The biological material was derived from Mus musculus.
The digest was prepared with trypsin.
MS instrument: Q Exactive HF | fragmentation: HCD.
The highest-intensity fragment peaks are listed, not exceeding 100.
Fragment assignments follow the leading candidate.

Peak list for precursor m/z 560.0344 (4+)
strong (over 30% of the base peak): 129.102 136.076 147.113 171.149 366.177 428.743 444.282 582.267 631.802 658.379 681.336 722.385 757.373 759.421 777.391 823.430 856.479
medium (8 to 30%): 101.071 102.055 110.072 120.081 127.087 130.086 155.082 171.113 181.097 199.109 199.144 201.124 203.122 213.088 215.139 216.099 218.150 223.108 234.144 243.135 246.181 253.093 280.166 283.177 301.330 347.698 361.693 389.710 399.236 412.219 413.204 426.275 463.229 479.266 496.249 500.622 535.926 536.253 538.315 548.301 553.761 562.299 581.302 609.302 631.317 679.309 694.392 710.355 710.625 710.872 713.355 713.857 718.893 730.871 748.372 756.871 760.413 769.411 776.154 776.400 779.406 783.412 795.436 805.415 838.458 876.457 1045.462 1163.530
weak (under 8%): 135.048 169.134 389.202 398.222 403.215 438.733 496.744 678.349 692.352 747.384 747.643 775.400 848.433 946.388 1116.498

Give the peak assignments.
Q immonium at 101.071 | E immonium at 102.055 | H immonium at 110.072 | y1-H2O at 129.102 | y1-NH3 at 130.086 | y1 at 147.113 | y2-NH3 at 201.124 | y2 at 218.150 | b2 at 253.093 | b3 at 366.177 | b7++ at 389.202 | internal PVSQ at 412.219 | b8++ at 438.733 | b4 at 463.229 | b9-H2O++ at 479.266 | y9++ at 496.249 | y10++ at 553.761 | b5 at 562.299 | y11++ at 582.267 | b6-H2O at 631.317 | y12++ at 631.802 | y13++ at 681.336 | y14++ at 730.871 | y7 at 775.400 | b7 at 777.391 | b8 at 876.457 | y11 at 1163.530

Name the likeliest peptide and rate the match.
DHLPVSQVVVGDTDRQGSEAK (firm)
Likely interfering peptide: LERPPETPTVDPTVK/3 at m/z 560.31, with b2 at 243.135 | y2 at 246.181 | b3 at 399.236 | y4 at 444.282 | y6 at 658.379 | b6 at 722.385 | y7 at 759.421 | b7 at 823.430 | y8 at 856.479